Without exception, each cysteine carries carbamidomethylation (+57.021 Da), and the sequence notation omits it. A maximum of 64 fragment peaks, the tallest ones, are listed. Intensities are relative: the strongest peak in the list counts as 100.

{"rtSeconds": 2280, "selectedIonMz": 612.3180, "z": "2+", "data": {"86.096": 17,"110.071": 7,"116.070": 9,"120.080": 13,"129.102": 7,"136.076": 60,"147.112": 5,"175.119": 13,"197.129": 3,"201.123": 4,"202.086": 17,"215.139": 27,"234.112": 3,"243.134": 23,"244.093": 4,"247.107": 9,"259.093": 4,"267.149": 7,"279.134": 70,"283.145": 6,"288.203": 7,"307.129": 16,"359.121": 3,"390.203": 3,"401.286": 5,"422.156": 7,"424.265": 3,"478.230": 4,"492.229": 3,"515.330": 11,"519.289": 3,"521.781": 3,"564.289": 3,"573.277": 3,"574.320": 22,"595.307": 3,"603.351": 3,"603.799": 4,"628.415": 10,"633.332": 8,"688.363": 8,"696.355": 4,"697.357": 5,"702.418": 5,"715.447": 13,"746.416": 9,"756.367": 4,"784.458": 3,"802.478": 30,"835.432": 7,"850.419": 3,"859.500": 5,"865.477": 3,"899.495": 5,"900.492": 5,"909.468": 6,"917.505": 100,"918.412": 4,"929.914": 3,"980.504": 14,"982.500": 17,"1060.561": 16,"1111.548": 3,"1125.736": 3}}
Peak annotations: 175.119 -> y1 | 288.203 -> y2 | 401.286 -> y3 | 515.330 -> y4 | 628.415 -> y5 | 715.447 -> y6 | 802.478 -> y7 | 917.505 -> y8 | 1060.561 -> y9 | 307.129 -> b2 | 422.156 -> b3 | 899.495 -> y8-H2O | 521.781 -> y9-H2O(2+) | 918.412 -> b8-H2O | 279.134 -> a2 | 603.799 -> p-NH3(2+) | 201.123 -> internal-SL | 259.093 -> internal-E[Methyl]D | 86.096 -> immonium L/I | 136.076 -> immonium Y | 900.492 -> y8-H2O isotope
Matches:
1. YE[Methyl]DSSLNILR | probable
Elemental formula: C53H86N14O19
Precursor error: +1.7 ppm
Intensity explained: 57%
Cleavages seen: 9 of 9
Stretches of unproven order: none

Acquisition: The sample analysed here came from Prevotella intermedia ATCC 25611 = DSM 20706. Conditions of this sample: strain: ATCC 25611. Protease: trypsin. The instrument was Orbitrap Fusion Lumos.